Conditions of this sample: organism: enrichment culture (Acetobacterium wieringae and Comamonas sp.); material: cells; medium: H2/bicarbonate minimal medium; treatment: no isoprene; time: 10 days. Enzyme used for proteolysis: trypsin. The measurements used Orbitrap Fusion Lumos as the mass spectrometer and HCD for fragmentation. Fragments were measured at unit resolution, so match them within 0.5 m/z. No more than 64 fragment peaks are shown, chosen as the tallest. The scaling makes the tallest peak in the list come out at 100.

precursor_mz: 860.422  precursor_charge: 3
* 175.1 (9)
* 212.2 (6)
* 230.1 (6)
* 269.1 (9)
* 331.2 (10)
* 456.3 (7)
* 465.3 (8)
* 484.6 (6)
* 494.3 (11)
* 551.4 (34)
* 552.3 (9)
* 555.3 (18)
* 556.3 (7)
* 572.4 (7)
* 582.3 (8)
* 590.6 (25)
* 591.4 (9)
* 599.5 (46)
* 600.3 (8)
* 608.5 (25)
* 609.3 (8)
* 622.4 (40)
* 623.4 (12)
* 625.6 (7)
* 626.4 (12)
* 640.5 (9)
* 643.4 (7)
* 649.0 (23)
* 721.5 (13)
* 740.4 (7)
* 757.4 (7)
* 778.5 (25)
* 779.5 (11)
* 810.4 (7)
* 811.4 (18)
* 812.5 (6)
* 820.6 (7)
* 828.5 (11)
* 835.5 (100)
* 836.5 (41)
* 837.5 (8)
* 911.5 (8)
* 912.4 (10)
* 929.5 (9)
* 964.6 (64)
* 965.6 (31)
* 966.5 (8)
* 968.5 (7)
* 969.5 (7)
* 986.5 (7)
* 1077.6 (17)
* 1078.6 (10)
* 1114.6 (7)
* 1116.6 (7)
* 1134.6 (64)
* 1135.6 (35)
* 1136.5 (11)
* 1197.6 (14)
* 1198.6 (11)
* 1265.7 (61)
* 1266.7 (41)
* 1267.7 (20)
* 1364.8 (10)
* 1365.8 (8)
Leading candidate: QTVNEANATGQTVMGLEGGVAGYGVR, probability 99%
PTMs: none
Chemical formula: C107H175N33O39S
Explained intensity: 80%
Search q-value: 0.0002
Order taken from the database: Q1-T2, V3-E5, G24-V25
Explained peaks: 175.1 (y1) | 212.2 (b2-18) | 230.1 (b2) | 331.2 (y3) | 465.3 (b9^2) | 494.3 (y4) | 551.4 (y5) | 552.3 (y5 isotope) | 555.3 (b5-17) | 556.3 (b5-17 isotope) | 572.4 (b5) | 608.5 (b12^2) | 622.4 (y6) | 623.4 (y6 isotope) | 626.4 (b6-17) | 643.4 (b6) | 649.0 (b13-18^2) | 721.5 (y7) | 740.4 (b7-17) | 757.4 (b7) | 778.5 (y8) | 779.5 (y8 isotope) | 810.4 (b8-18) | 811.4 (b8-17) | 812.5 (b8-17 isotope) | 828.5 (b8) | 835.5 (y9) | 836.5 (y9 isotope) | 911.5 (b9-18) | 912.4 (b9-17 or y19^2) | 929.5 (b9) | 964.6 (y10) | 965.6 (y10 isotope) | 968.5 (b10-18) | 986.5 (b10) | 1077.6 (y11) | 1078.6 (y11 isotope) | 1114.6 (b11) | 1134.6 (y12) | 1135.6 (y12 isotope) | 1197.6 (b12-18) | 1265.7 (y13) | 1266.7 (y13 isotope) | 1364.8 (y14) | 1365.8 (y14 isotope)